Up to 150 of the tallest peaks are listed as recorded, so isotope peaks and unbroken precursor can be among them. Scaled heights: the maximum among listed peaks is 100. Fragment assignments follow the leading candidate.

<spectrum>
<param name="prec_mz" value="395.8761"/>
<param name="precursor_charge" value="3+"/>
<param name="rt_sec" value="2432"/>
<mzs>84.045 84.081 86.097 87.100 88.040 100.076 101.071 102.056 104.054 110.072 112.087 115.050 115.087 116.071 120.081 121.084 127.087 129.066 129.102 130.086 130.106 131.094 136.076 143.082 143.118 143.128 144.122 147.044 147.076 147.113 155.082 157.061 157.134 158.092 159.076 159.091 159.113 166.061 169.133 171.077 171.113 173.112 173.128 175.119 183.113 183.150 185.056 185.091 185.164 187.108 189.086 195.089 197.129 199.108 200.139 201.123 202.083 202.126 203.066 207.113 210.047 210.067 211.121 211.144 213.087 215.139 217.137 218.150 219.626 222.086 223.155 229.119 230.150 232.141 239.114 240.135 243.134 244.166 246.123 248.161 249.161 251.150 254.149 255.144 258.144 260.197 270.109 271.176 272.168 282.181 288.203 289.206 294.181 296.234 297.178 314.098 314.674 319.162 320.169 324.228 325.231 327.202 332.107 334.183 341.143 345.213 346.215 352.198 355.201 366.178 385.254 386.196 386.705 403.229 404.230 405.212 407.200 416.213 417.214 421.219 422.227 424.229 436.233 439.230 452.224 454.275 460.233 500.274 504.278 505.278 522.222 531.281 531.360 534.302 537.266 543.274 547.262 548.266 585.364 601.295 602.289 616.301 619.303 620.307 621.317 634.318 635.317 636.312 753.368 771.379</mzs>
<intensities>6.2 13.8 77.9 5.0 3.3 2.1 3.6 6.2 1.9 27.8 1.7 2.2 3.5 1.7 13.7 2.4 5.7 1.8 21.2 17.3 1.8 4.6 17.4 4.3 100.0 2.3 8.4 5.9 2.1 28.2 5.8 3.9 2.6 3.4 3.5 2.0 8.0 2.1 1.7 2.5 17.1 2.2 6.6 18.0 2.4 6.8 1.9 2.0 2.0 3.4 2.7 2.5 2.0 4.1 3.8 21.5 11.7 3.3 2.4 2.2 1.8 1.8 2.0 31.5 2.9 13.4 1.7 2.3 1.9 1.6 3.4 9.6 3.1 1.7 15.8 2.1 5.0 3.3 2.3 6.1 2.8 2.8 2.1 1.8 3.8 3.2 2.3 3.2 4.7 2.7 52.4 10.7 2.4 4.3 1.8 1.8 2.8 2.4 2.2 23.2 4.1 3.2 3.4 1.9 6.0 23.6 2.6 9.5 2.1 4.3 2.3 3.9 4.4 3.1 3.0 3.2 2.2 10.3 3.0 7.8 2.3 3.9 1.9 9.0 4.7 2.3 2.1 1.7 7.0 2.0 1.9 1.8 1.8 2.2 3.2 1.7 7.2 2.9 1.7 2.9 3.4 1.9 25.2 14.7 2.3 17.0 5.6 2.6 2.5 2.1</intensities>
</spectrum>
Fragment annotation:
  147.113 y(1)
  248.161 y(2)
  345.213 y(3)
  173.112 y(3)²⁺
  239.114 b(2)
  352.198 b(3)
  439.230 b(4)
  129.102 y(1)-H2O
  130.086 y(1)-NH3
  230.150 y(2)-H2O
  116.071 y(2)-NH3²⁺
  327.202 y(3)-H2O
  421.219 b(4)-H2O
  534.302 b(5)-H2O
  211.121 a(2)
  84.081 imm(K-NH3)
  86.097 imm(L/I)
  88.040 imm(D)
  110.072 imm(H)
  87.100 imm(L/I) 13C
  130.106 y(1)-H2O 13C
  346.215 y(3) 13C
Possible sequences:
1. THLSLSSDPTK - 0.99
Modified residues: none; Theoretical neutral mass: 1184.6037 Da; Bonds covered: 6 of 10; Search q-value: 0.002; From protein: formate--tetrahydrofolate ligase (CELE_K07E3.4, Q21284); Organism: Caenorhabditis elegans; Precursor neutral mass: 1184.606 Da; Residues the ladder does not order: T1-H2, L5-D8

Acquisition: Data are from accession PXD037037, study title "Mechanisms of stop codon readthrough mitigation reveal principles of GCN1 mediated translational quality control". Organisms in this study: Caenorhabditis elegans and Homo sapiens. Proteins were proteolysed with trypsin. Run on Q Exactive HF, fragmented with HCD.